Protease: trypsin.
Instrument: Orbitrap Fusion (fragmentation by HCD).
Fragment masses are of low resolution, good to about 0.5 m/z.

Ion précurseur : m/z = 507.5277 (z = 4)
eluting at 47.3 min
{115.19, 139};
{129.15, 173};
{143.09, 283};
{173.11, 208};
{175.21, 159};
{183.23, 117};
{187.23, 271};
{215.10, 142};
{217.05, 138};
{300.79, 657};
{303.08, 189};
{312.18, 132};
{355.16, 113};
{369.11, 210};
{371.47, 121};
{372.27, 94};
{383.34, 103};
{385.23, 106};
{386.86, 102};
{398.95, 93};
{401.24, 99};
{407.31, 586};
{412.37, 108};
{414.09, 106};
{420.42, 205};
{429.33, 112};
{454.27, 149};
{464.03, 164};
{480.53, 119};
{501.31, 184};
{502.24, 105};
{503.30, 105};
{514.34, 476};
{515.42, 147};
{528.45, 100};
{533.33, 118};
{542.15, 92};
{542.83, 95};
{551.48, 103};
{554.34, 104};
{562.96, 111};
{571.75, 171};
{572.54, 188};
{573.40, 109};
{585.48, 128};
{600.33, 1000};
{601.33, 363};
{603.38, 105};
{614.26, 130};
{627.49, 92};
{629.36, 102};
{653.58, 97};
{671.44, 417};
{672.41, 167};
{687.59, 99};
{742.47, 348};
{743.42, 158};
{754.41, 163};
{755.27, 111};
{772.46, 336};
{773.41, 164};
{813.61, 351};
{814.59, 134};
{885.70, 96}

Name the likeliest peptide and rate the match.
AADRLSGTLDTLAAAPAEKR (confident)

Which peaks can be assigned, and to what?
143.09 is b2, 175.21 is y1, 300.79 is y5^2, 386.86 is b8^2, 407.31 is y8^2, 503.30 is y4, 514.34 is y10^2, 551.48 is b11^2, 600.33 is y5, 601.33 is y5 M+1, 671.44 is y6 or b7, 742.47 is y7, 743.42 is y7 M+1, 772.46 is b8, 773.41 is b8 M+1, 813.61 is y8, 814.59 is y8 M+1, 885.70 is y17^2

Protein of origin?
Hopanoid biosynthesis-associated RND transporter HpnN (BK022_15480, A0A1S1P2Q0), residues 596 to 615 (shared; other genes: 1).

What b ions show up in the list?
b2, b8 and b11.

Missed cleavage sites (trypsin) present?
The chain stayed uncut after R4 and K19, which makes 2.

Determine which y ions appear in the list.
y1, y4, y5, y7, y8, y10 and y17.